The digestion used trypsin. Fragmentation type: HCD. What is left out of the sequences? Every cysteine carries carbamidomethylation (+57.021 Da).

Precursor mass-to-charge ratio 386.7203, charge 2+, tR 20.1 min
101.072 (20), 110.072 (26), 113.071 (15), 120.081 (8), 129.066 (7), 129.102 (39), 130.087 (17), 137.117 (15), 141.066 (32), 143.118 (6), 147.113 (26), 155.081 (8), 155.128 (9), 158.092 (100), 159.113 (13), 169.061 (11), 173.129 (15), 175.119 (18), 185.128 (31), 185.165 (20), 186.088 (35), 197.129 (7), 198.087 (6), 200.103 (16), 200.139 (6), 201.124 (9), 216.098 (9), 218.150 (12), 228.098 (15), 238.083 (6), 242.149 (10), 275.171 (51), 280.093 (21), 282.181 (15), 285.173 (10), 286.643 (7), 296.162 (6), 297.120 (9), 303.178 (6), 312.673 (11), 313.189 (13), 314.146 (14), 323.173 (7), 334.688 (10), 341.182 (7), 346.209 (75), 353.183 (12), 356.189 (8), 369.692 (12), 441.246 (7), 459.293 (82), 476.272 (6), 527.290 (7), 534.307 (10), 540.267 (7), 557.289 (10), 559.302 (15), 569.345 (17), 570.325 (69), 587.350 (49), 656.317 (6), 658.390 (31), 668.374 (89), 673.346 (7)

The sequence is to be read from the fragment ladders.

In neutral form, the 2+ precursor at m/z 386.7203 has a mass of 771.426 Da.

The y-ion series, read from the C-terminus, with a start of 19.018 (water plus a proton):
y1 147.113: +128.095 = K
y2 218.150: +71.037 = A
y3 275.171: +57.021 = G
y4 346.209: +71.038 = A
y5 459.293: +113.084 = L/I
y6 587.350: +128.057 = Q
y7 658.390: +71.040 = A
From: last y ion; to: whole peptide (MH+); difference: 114.04 = N

In the b series, reading runs from the N-terminus and begins at a proton (1.007):
b2 186.088: +185.081 = possibly A + N, or G + Q
b3 314.146: +128.058 = Q

Result: NAQLAGAK, 771.424 Da (calculated). The ladders do not distinguish L from I.

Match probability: 99%
Peak annotations: y1 at 147.11, y2 at 218.15, y3 at 275.17, y4 at 346.21, y5 at 459.29, y6 at 587.35, y7 at 658.39, b2 at 186.09, b3 at 314.15, y1-H2O at 129.10, y1-NH3 at 130.09, y2-H2O at 200.14, y2-NH3 at 201.12, y6-NH3 at 570.33, b2-NH3 at 169.06, b3-NH3 at 297.12, a2 at 158.09, int. AG at 129.07, int. LA at 185.13, int. AQ at 200.10, int. QL at 242.15, int. AQL at 313.19, immonium Q at 101.07